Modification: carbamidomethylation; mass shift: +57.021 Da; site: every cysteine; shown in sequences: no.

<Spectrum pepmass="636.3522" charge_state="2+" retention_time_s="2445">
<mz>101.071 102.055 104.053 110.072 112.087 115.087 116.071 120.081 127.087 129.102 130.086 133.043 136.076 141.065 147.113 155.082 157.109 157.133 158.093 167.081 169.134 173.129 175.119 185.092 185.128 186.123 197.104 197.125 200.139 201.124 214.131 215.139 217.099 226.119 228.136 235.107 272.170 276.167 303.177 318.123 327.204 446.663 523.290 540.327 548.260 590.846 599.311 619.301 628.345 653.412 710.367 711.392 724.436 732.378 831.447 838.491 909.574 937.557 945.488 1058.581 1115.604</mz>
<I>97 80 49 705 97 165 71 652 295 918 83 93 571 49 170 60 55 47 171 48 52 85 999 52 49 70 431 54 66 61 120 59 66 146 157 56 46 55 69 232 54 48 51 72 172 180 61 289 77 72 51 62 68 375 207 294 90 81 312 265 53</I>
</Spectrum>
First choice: GRLNVLANVCR - 99%
Theoretical neutral mass: 1270.6928 Da | Mass error: -2.3 ppm | Explained intensity: 47% | Bond coverage: 9 of 10 | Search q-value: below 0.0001 | Protein's organism: Dreissena polymorpha
Interpreted peaks: 112.09 = imm(R-NH3), 133.04 = imm(C(cam)), 157.11 = y(1)-H2O, 157.13 = int LA-CO, 158.09 = y(1)-NH3, 175.12 = y(1), 185.13 = int LA, 197.10 = b(2)-NH3, 200.14 = int LN-CO, 214.13 = b(2), 228.14 = int LN, 318.12 = y(2)-NH3, 327.20 = b(6)^2+, 523.29 = b(5)-NH3, 540.33 = b(5), 548.26 = y(4), 619.30 = y(5), 653.41 = b(6), 724.44 = b(7), 732.38 = y(6), 831.45 = y(7), 838.49 = b(8), 937.56 = b(9), 945.49 = y(8), 1058.58 = y(9)

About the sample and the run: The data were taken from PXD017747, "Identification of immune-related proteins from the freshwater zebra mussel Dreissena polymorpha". Sample source (organism): Dreissena polymorpha. Digestion protease: trypsin. Mass spectrometer used: Q Exactive HF.